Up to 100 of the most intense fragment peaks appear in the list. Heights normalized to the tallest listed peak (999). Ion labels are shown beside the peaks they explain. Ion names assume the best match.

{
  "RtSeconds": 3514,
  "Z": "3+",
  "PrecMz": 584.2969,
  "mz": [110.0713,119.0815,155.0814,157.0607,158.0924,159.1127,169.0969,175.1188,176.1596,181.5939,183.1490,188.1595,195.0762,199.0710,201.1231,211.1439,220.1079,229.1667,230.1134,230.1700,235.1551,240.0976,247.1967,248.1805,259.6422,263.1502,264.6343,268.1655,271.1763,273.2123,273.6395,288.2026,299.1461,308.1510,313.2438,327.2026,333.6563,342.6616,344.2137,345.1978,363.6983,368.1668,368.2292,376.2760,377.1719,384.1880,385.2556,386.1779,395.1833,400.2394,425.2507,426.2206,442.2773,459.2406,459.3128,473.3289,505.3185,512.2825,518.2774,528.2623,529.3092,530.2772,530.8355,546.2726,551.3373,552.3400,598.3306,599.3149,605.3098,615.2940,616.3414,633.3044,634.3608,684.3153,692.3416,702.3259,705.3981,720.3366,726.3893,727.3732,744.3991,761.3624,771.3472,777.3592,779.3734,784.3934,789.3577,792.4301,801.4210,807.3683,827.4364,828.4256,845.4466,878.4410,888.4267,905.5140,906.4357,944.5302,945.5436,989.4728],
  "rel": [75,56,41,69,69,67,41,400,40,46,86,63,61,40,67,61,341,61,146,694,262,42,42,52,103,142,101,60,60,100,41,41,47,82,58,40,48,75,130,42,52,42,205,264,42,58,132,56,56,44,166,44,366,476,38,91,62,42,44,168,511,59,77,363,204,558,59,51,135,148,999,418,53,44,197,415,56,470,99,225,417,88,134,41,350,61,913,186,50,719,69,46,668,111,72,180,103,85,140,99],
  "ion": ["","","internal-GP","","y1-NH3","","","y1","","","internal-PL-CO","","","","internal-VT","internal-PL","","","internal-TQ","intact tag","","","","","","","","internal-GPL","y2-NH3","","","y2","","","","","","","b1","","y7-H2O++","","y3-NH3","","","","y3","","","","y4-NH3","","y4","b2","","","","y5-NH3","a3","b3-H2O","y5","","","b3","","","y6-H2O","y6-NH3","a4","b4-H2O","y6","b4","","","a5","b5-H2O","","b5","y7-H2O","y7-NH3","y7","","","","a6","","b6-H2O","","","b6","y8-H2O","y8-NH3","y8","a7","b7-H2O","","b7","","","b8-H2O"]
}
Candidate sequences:
* [+229.1629]-NDSSSSVTQSSGPLR - very high, 99%
Mods: a TMT 6/10/11-plex tag on the N-terminus
Bonds covered: 14 of 14
Order not shown by the fragments: none

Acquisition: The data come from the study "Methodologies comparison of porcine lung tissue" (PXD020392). Species sampled: Sus scrofa domesticus. Conditions of this sample: material: lung tissue; tmt mix: control and hydrogen sulfide inhalation lung samples; fraction: fraction 4. The digestion used trypsin. Acquisition details: instrument Orbitrap Fusion Lumos, fragmentation HCD.